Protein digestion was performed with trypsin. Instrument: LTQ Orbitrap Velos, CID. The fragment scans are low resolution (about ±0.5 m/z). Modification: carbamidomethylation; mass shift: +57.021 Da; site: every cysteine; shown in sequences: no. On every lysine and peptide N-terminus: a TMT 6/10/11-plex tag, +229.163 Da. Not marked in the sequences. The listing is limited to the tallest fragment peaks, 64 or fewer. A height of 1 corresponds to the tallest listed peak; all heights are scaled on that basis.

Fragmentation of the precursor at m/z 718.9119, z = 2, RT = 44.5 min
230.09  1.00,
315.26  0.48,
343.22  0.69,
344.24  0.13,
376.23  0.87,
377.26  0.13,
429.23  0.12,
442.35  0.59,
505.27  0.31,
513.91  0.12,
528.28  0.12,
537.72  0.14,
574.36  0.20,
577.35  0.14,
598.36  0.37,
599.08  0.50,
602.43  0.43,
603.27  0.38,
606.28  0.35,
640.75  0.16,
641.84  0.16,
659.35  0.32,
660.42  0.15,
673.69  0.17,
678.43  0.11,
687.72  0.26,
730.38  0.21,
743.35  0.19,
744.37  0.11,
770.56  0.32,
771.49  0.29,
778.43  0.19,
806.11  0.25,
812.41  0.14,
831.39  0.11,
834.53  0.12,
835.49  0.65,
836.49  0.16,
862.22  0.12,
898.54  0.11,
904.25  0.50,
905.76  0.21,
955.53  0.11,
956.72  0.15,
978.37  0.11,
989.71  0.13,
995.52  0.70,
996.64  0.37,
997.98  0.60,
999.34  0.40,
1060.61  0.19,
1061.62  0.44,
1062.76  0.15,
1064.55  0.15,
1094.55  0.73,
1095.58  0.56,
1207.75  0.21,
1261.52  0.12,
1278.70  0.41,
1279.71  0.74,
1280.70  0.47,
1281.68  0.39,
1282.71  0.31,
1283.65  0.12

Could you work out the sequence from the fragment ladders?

For precursor m/z 718.9119 and charge 2+: neutral mass 1435.809 Da.

Series: y; read from: C-terminus; start: water plus a proton (19.018):
y1 376.23: +357.21 = K(+229.16)
y2 505.27: +129.04 = E
y3 606.28: +101.01 = T
y5 778.43: +172.15 = perhaps A + T, or D + G (order unknown)
y6 835.49: +57.06 = G
y7 995.52: +160.03 = C(+57.02)
y8 1094.55: +99.03 = V
MH+ - last y ion: 342.27 = L/I with the terminal +229.16

Start at 1.007 (a proton) and follow the b series from the N-terminus:
b1 343.22: +342.21 = L/I with the terminal +229.16
b2 442.35: +99.13 = V
b3 602.43: +160.08 = C(+57.02)
b4 659.35: +56.92 = G
b5 730.38: +71.03 = A
b6 831.39: +101.01 = T
b8 1061.62: +230.23 = perhaps D + D, or E + T, or M + V (order unknown)
Difference between MH+ less water and the last b ion: 357.19 = K(+229.16)

IVCGATTEK is the matched peptide, and its calculated mass is 1435.811 Da. Telling L from I takes more than these masses.

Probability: 99%
Explained peaks: 376.23 -> y1, 1094.55 -> y8, 995.52 -> y7, 343.22 -> b1, 835.49 -> y6, 442.35 -> b2, 1095.58 -> y8 13C, 315.26 -> a1, 1061.62 -> b8, 602.43 -> b3, 996.64 -> y7 13C, 606.28 -> y3, 659.35 -> b4, 505.27 -> y2, 730.38 -> b5, 574.36 -> a3, 778.43 -> y5, 836.49 -> y6 13C, 1062.76 -> b8 13C, 660.42 -> b4 13C, 377.26 -> y1 13C, 831.39 -> b6